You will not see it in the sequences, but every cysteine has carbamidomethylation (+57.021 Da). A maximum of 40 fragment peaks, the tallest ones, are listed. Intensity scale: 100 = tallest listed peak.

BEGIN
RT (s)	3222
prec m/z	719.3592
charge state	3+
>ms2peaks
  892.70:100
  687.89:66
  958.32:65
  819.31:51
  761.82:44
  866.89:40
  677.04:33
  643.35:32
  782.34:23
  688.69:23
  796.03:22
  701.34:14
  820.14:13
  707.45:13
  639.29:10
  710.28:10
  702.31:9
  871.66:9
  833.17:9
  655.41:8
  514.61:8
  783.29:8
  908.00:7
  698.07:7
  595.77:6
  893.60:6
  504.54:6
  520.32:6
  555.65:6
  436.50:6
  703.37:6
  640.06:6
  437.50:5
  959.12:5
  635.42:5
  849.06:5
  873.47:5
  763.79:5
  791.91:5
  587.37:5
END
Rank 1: GAIMFDFPSYRPSIGDNLR
Reliability: 99%
Close rivals: -
Modified residues: none
Formula: C97H146N26O28S
Calculated mass: 2155.0521 Da
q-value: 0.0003
Residues whose order the peaks leave open: G1-A2, P8-S9, Y10-R11, P12-I14, G15-R19
Fragment annotation:
- 520.32: b5
- 595.77: y10^2
- 635.42: b6
- 639.29: y11^2 or y16^3
- 643.35: b11^2
- 677.04: y17^3
- 687.89: y12^2
- 761.82: y13^2
- 782.34: b7
- 783.29: b7 iso1
- 791.91: b14^2
- 819.31: y14^2
- 871.66: y8
- 892.70: y15^2
- 958.32: y16^2

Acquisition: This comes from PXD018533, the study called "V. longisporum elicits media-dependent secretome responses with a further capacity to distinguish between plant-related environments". The sample was taken from Verticillium longisporum. Recorded for this sample: strain: Vl43; material: culture supernatant (exoproteome); medium: simulated xylem medium; time: 4 days in test medium after 4 days pre-culture. Digest: trypsin. Fragmentation by CID; spectra measured on LTQ Orbitrap Velos. Low-resolution MS/MS; allow 0.5 m/z on fragment masses.